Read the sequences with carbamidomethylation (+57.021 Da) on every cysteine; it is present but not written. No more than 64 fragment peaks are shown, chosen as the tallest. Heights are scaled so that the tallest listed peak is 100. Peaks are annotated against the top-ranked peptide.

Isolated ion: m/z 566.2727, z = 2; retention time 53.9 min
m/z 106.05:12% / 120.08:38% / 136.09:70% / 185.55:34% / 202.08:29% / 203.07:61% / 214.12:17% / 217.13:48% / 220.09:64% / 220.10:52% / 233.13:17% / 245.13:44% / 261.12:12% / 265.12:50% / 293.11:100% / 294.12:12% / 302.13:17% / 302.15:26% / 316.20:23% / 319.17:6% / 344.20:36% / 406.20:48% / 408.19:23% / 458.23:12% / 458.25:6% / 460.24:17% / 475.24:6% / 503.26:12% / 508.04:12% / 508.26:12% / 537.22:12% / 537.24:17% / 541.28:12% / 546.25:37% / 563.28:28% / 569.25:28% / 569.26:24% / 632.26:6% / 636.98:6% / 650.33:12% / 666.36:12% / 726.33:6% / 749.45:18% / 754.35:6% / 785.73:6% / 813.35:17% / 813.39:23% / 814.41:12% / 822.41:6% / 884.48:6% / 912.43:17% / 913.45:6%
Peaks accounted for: {"y1": 106.05, "y2": 220.10, "y3": 319.17, "y5": 563.28, "y6": 726.33, "b2": 293.11, "b3": 406.20, "b4": 569.26, "b6": 813.39, "b7": 912.43, "y2-H2O": 202.08, "y2-NH3": 203.07, "y3-NH3": 302.13, "y5-NH3": 546.25, "y7-NH3": 822.41, "a2": 265.12, "int. VN": 214.12, "int. PF-CO": 217.13, "int. YP-CO": 233.13, "int. PF": 245.13, "int. YP": 261.12, "int. PFV": 344.20, "int. YPF": 408.19, "int. PFVN": 458.25, "int. EIYP": 503.26, "immonium F": 120.08, "b2 13C": 294.12}
Shortlist:
  YEIYPFVNS, 99%
Error: +2.1 ppm
Matched intensity: 63%
Bonds covered: 6 of 8
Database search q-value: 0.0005

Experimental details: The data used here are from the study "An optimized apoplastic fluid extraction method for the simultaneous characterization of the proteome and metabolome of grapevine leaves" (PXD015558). Biological source: Vitis vinifera. Sample details: material: leaf apoplastic fluid; extract: apoplastic proteins, methanol/ammonium acetate precipitated, in-gel trypsin digest. Proteins were digested with trypsin. The experiment used TripleTOF 6600 as its mass spectrometer.